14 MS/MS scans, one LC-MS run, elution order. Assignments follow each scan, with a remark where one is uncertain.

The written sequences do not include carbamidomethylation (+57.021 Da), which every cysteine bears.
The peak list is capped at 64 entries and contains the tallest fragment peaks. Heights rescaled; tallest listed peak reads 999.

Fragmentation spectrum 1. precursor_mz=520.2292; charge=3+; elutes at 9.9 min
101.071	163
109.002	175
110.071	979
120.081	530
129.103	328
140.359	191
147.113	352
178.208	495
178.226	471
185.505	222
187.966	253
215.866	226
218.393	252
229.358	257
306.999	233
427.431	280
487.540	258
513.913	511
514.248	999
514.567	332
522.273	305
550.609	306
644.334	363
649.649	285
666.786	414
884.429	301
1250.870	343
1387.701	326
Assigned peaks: nothing assigned
Proposed peptide: unassigned
Observed mass: 1557.666 Da

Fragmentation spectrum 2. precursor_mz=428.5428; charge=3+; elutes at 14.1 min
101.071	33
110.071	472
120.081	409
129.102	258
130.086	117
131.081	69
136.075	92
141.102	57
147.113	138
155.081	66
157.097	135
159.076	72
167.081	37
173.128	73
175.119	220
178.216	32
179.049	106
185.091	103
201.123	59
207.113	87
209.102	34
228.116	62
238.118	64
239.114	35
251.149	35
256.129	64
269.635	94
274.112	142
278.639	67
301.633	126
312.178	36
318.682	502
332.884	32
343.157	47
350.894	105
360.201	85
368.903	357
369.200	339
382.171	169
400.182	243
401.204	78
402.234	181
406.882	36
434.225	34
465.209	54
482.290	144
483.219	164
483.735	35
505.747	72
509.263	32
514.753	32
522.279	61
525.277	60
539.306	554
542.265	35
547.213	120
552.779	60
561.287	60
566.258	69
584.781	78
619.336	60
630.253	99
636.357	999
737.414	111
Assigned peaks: nothing assigned
Proposed peptide: unknown
Observed mass: 1282.607 Da

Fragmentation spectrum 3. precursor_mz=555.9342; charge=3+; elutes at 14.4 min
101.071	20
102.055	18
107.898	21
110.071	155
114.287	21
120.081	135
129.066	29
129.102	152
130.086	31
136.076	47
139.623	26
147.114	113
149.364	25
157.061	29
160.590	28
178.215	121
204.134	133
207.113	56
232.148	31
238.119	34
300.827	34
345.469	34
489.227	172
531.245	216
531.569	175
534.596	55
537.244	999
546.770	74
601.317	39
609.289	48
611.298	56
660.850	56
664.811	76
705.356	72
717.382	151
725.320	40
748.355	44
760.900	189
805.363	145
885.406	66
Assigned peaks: nothing assigned
Proposed peptide: no confident match
Observed mass: 1664.781 Da

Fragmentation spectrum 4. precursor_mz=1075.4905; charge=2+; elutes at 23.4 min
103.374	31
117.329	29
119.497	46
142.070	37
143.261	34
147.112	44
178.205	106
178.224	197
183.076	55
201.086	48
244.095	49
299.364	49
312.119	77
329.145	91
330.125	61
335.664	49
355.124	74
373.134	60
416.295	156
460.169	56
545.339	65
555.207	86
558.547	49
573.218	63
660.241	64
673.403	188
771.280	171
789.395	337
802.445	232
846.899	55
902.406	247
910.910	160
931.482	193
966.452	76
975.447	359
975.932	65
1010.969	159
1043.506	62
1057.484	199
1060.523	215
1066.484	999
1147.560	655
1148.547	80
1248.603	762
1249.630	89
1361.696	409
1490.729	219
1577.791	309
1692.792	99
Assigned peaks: 147.112 -> y1 +K | 416.295 -> y3 +RL | 545.339 -> y4 +E | 673.403 -> y5 +Q | 802.445 -> y6 +E | 931.482 -> y7 +E | 1060.523 -> y8 +E | 1147.560 -> y9 +S | 1248.603 -> y10 +T | 1361.696 -> y11 +L | 1490.729 -> y12 +E | 1577.791 -> y13 +S | 789.395 -> y13²⁺ | 1692.792 -> y14 +D | 846.899 -> y14²⁺ | 910.910 -> y15²⁺ +Q | 975.447 -> y16²⁺ +E | 1010.969 -> y17²⁺ +A | 201.086 -> b2 +EA | 330.125 -> b3 +E | 573.218 -> b5 +QD | 660.241 -> b6 +S | 1043.506 -> y8-NH3 | 966.452 -> y16-H2O²⁺ | 183.076 -> b2-H2O | 312.119 -> b3-H2O | 555.207 -> b5-H2O | 771.280 -> b7-H2O | 1066.484 -> precursor-H2O²⁺ | 244.095 -> int QD | 329.145 -> int AEQ | 355.124 -> int EQD-H2O | 373.134 -> int EQD | 460.169 -> int EQDS | 975.932 -> y16²⁺ M+1 | 1148.547 -> y9 M+1
Proposed peptide: EAEQDSELTSEEEQERLK [0.99]
Theoretical neutral mass: 2148.9659 Da
Share of listed intensity explained: 86%
Observed mass: 2148.966 Da

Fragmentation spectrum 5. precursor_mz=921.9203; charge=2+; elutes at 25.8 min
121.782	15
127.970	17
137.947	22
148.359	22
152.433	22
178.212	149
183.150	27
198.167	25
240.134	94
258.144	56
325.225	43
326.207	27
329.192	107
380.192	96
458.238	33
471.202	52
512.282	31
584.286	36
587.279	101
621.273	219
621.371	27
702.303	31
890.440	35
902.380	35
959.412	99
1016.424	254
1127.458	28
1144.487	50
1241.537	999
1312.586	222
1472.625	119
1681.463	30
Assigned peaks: nothing assigned
Proposed peptide: unknown
Observed mass: 1841.826 Da

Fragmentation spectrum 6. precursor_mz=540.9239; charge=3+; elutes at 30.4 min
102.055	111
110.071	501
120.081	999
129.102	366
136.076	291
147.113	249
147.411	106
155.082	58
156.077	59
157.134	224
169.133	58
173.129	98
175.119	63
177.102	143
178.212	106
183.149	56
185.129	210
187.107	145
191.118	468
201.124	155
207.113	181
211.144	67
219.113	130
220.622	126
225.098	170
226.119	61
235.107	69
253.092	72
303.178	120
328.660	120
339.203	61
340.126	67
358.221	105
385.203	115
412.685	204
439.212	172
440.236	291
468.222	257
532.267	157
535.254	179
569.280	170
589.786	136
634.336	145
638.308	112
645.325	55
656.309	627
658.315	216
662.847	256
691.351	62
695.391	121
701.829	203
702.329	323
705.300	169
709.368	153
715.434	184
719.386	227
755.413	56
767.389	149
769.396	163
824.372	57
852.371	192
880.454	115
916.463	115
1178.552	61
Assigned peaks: 175.119 -> y1 +R | 303.178 -> y2 +Q | 440.236 -> y3 +H | 220.622 -> y3²⁺ | 569.280 -> y4 +E | 656.309 -> y5 +S | 328.660 -> y5²⁺ | 769.396 -> y6 +L | 385.203 -> y6²⁺ | 916.463 -> y7 +F | 532.267 -> y8²⁺ +F | 1178.552 -> y9 +D | 589.786 -> y9²⁺ | 658.315 -> y10²⁺ +H | 439.212 -> y10³⁺ | 701.829 -> y11²⁺ +S | 468.222 -> y11³⁺ | 219.113 -> b2 +AF | 705.300 -> b6 | 852.371 -> b7 +F | 638.308 -> y5-H2O | 191.118 -> a2 | 824.372 -> a7 | 535.254 -> precursor-NH3³⁺ | 173.129 -> int LS-CO | 201.124 -> int LS | 207.113 -> int FS-CO | 225.098 -> int SH | 235.107 -> int FS | 253.092 -> int HD | 340.126 -> int SHD | 102.055 -> imm E | 110.071 -> imm H | 120.081 -> imm F | 702.329 -> y11²⁺ M+1
Proposed peptide: AFSHDFFLSEHQR [0.99]
Theoretical neutral mass: 1619.7481 Da
Share of listed intensity explained: 64%
Observed mass: 1619.750 Da

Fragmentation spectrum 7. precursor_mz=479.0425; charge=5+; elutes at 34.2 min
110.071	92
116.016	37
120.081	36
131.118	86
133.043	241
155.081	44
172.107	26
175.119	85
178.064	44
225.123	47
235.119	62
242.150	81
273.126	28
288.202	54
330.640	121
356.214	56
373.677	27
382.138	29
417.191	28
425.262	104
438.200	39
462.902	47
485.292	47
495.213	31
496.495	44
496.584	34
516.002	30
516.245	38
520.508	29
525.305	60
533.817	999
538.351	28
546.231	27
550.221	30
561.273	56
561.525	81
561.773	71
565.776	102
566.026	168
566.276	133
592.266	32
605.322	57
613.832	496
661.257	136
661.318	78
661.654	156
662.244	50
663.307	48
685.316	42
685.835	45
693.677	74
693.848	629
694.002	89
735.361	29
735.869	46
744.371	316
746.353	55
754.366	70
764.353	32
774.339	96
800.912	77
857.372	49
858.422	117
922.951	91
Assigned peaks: 175.119 -> y1 +R | 288.202 -> y2 +L | 425.262 -> y3 +H | 538.351 -> y4 +L | 485.292 -> y7²⁺ +QRF | 533.817 -> y8²⁺ +P | 356.214 -> y8³⁺ | 613.832 -> y9²⁺ +C | 693.848 -> y10²⁺ +C | 462.902 -> y10³⁺ | 744.371 -> y11²⁺ +T | 496.584 -> y11³⁺ | 800.912 -> y12²⁺ +L | 858.422 -> y13²⁺ +D | 922.951 -> y14²⁺ +E | 661.318 -> y15³⁺ +H | 693.677 -> y16³⁺ +P | 242.150 -> b2 +IQ | 525.305 -> y8-NH3²⁺ | 605.322 -> y9-NH3²⁺ | 735.361 -> y11-H2O²⁺ | 225.123 -> b2-NH3 | 774.339 -> b7-NH3 | 235.119 -> int PH | 382.138 -> int HED | 495.213 -> int HEDL | 592.266 -> int PHEDL | 110.071 -> imm H | 120.081 -> imm F | 133.043 -> imm C(cam) | 661.654 -> y15³⁺ M+1 | 694.002 -> y16³⁺ M+1 | 735.869 -> y11-H2O²⁺ M+1
Proposed peptide: IQAPHEDLTCCPQRFLHLR [0.99]
Theoretical neutral mass: 2390.1736 Da
Share of listed intensity explained: 71%
Observed mass: 2390.176 Da

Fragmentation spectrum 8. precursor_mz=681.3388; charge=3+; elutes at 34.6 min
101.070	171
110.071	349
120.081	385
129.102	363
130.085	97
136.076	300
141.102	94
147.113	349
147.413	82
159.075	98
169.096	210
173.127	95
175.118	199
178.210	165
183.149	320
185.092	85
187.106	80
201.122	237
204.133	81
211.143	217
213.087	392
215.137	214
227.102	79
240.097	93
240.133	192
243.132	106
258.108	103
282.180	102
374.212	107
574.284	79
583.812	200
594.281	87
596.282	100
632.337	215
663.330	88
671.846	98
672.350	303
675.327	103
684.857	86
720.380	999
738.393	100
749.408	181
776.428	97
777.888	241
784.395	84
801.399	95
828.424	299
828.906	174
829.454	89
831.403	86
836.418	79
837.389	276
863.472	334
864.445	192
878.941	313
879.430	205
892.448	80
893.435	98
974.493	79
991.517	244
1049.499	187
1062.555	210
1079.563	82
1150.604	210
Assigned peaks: nothing assigned
Proposed peptide: not identified
Observed mass: 2040.995 Da

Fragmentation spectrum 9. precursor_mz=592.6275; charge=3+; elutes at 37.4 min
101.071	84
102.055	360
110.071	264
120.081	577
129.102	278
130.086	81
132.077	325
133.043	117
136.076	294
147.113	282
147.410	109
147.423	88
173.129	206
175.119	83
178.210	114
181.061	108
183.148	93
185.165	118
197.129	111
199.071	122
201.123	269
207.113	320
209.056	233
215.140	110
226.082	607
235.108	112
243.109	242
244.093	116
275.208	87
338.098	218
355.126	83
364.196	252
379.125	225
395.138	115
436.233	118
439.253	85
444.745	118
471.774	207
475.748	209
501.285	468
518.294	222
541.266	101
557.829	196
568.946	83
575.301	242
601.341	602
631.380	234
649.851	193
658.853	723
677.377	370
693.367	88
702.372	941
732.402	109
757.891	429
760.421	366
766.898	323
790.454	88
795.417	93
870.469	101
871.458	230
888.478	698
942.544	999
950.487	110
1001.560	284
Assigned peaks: nothing assigned
Proposed peptide: no peptide assigned
Observed mass: 1774.861 Da

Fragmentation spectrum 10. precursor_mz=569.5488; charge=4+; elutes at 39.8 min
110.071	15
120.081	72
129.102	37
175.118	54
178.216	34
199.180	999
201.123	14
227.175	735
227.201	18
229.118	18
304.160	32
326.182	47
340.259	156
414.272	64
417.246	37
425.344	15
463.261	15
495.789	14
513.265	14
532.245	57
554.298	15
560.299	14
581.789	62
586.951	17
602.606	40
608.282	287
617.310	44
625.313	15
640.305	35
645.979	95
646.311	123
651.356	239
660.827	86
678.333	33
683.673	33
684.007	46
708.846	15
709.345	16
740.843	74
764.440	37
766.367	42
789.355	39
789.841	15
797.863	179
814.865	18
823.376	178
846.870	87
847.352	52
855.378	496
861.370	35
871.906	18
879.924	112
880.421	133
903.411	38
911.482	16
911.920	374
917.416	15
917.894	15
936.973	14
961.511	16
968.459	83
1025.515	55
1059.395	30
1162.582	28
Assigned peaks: 175.118 -> y1 +R | 304.160 -> y2 +E | 417.246 -> y3 +L | 554.298 -> y4 +H | 651.356 -> y5 +P | 326.182 -> y5²⁺ | 764.440 -> y6 +L | 911.482 -> y7 +M[+15.9949] | 1025.515 -> y8 +N | 513.265 -> y8²⁺ | 1162.582 -> y9 +H | 581.789 -> y9²⁺ | 617.310 -> y10²⁺ +A | 660.827 -> y11²⁺ +S | 740.843 -> y12²⁺ +C | 797.863 -> y13²⁺ +N | 532.245 -> y13³⁺ | 855.378 -> y14²⁺ +D | 911.920 -> y15²⁺ +I | 608.282 -> y15³⁺ | 968.459 -> y16²⁺ +L | 645.979 -> y16³⁺ | 683.673 -> y17³⁺ +L | 227.175 -> b2 +IL | 340.259 -> b3 +L | 961.511 -> y8-CH4SO | 708.846 -> y12-CH4SO²⁺ | 789.355 -> y13-NH3²⁺ | 823.376 -> y14-CH4SO²⁺ | 846.870 -> y14-NH3²⁺ | 879.924 -> y15-CH4SO²⁺ | 903.411 -> y15-NH3²⁺ | 199.180 -> a2 | 201.123 -> int ID-CO | 229.118 -> int ID | 110.071 -> imm H | 646.311 -> y16³⁺ M+1 | 684.007 -> y17³⁺ M+1 | 709.345 -> y12-CH4SO²⁺ M+1 | 880.421 -> y15-CH4SO²⁺ M+1
Proposed peptide: ILLLIDNCSAHNM[+15.9949]LPHLER [0.99]
Theoretical neutral mass: 2274.1613 Da
Share of listed intensity explained: 88%
Observed mass: 2274.166 Da

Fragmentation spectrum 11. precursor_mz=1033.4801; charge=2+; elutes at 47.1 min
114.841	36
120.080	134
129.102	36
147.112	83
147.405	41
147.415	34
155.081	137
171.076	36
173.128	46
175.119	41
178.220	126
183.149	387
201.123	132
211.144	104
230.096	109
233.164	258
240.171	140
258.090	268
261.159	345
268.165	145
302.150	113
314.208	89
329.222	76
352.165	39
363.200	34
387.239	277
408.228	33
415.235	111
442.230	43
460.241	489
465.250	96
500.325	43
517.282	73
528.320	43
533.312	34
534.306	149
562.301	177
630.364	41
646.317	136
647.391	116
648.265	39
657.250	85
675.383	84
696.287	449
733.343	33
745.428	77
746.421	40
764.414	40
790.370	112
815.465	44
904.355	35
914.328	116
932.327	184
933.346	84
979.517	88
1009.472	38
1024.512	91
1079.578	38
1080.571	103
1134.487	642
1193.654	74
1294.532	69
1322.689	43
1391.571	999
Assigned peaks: 147.112 -> y1 +K | 460.241 -> y4 +PSE | 646.317 -> y5 +W | 733.343 -> y6 +S | 790.370 -> y7 +G | 1134.487 -> y10 +PSC | 1294.532 -> y11 +C | 1391.571 -> y12 +P | 696.287 -> y12²⁺ | 261.159 -> b2 +IF | 408.228 -> b3 +F | 465.250 -> b4 +G | 562.301 -> b5 +P | 675.383 -> b6 +I | 129.102 -> y1-H2O | 442.230 -> y4-H2O | 233.164 -> a2 | 534.306 -> a5 | 647.391 -> a6 | 155.081 -> int GP | 183.149 -> int PI-CO | 211.144 -> int PI | 230.096 -> int PC-CO | 258.090 -> int PC | 268.165 -> int GPI | 302.150 -> int FGP | 352.165 -> int FFG | 415.235 -> int FGPI | 120.080 -> imm F
Proposed peptide: IFFGPIPCPSCGSWPSEK [0.99]
Theoretical neutral mass: 2064.9438 Da
Share of listed intensity explained: 70%
Observed mass: 2064.946 Da

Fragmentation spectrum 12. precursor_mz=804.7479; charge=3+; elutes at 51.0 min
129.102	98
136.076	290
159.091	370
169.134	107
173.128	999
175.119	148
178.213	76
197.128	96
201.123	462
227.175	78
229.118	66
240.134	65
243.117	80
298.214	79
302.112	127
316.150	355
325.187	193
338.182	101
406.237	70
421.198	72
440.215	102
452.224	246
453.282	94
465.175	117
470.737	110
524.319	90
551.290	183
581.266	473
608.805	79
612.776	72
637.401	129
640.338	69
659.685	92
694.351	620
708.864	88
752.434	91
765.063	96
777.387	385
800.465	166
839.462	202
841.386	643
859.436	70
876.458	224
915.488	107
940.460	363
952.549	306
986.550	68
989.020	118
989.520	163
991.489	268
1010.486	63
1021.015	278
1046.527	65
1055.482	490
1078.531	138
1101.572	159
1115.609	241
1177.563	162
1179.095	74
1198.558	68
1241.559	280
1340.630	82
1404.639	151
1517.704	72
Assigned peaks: nothing assigned
Proposed peptide: unidentified
Observed mass: 2411.222 Da

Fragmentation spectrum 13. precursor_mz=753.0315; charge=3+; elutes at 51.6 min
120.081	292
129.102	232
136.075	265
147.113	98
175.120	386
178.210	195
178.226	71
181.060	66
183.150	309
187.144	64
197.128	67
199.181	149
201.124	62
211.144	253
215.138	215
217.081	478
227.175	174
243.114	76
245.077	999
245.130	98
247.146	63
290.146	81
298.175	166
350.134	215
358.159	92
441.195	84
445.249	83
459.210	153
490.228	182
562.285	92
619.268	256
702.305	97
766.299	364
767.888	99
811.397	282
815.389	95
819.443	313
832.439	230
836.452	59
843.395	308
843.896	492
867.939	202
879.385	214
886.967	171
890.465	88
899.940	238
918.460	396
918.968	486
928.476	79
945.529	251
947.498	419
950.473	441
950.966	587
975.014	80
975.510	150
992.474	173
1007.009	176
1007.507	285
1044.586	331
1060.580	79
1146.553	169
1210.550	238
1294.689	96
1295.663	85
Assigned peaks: 175.120 -> y1 +R | 290.146 -> y2 +D | 490.228 -> y4 +AE | 619.268 -> y5 +E | 766.299 -> y6 +M[+15.9949] | 879.385 -> y7 +L | 992.474 -> y8 +L | 1210.550 -> y10 +SM | 843.395 -> y14²⁺ | 899.940 -> y15²⁺ +L | 950.473 -> y16²⁺ +T | 1007.009 -> y17²⁺ +I | 245.077 -> b2 +DE | 358.159 -> b3 +I | 459.210 -> b4 +T | 702.305 -> y6-CH4SO | 815.389 -> y7-CH4SO | 928.476 -> y8-CH4SO | 1146.553 -> y10-CH4SO | 867.939 -> y15-CH4SO²⁺ | 918.460 -> y16-CH4SO²⁺ | 975.014 -> y17-CH4SO²⁺ | 441.195 -> b4-H2O | 811.397 -> b14-NH3²⁺ | 217.081 -> a2 | 445.249 -> int SMLL | 843.896 -> y14²⁺ M+1 | 918.968 -> y16-CH4SO²⁺ M+1 | 950.966 -> y16²⁺ M+1 | 975.510 -> y17-CH4SO²⁺ M+1 | 1007.507 -> y17²⁺ M+1
Proposed peptide: DEITLSM[+15.9949]LKSMLLM[+15.9949]EAEDR [0.90]; else DEITLSMLKSM[+15.9949]LLM[+15.9949]EAEDR [0.10]
Theoretical neutral mass: 2256.0688 Da
Share of listed intensity explained: 61%
Observed mass: 2256.073 Da

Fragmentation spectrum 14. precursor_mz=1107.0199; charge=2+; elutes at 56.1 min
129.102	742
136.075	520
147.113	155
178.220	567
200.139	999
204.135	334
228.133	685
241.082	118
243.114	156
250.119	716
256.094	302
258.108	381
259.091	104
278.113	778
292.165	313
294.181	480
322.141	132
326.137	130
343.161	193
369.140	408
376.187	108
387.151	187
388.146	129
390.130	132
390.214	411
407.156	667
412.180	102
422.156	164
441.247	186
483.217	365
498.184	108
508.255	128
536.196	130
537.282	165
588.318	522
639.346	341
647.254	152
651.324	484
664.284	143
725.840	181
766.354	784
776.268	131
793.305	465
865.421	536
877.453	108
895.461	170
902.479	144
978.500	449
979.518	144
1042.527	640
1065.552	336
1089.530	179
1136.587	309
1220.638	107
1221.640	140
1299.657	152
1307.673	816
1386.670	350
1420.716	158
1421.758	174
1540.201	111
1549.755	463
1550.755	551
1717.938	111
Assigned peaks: 147.113 -> y1 +K | 204.135 -> y2 +G | 390.214 -> y3 +W | 537.282 -> y4 +F | 651.324 -> y5 +N | 766.354 -> y6 +D | 865.421 -> y7 +V | 978.500 -> y8 +I | 1220.638 -> y10 +LE | 1307.673 -> y11 +S | 278.113 -> b2 +NY | 407.156 -> b3 +E | 536.196 -> b4 +E | 793.305 -> b6 +QE | 129.102 -> y1-H2O | 1089.530 -> y9-H2O | 390.130 -> b3-NH3 | 776.268 -> b6-NH3 | 250.119 -> a2 | 241.082 -> int EE-H2O | 258.108 -> int EQ | 259.091 -> int EE | 369.140 -> int EEQ-H2O | 387.151 -> int EEQ | 422.156 -> int YEE | 136.075 -> imm Y | 979.518 -> y8 M+1 | 1221.640 -> y10 M+1
Proposed peptide: NYEEQEISLEIVDNFWGK [0.99]
Theoretical neutral mass: 2212.0324 Da
Share of listed intensity explained: 50%
Observed mass: 2212.025 Da
Likely also present: NIDSAYYSYAYNSIFFFK (2+, m/z 1107.02): 228.133 -> b2 | 294.181 -> y2 | 343.161 -> b3 | 441.247 -> y3 | 588.318 -> y4 | 664.284 -> b6 | 902.479 -> y7 | 1065.552 -> y8 | 1136.587 -> y9 | 1299.657 -> y10 | 1386.670 -> y11 | 1549.755 -> y12

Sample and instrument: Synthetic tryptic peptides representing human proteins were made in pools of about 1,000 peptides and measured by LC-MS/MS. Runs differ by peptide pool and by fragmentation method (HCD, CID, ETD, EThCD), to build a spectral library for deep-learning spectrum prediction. Sample conditions: run type: standard; material: synthetic tryptic peptide pool. The spectra come from Orbitrap Fusion ETD, and fragmentation was by HCD. These are synthetic peptides, not a digest.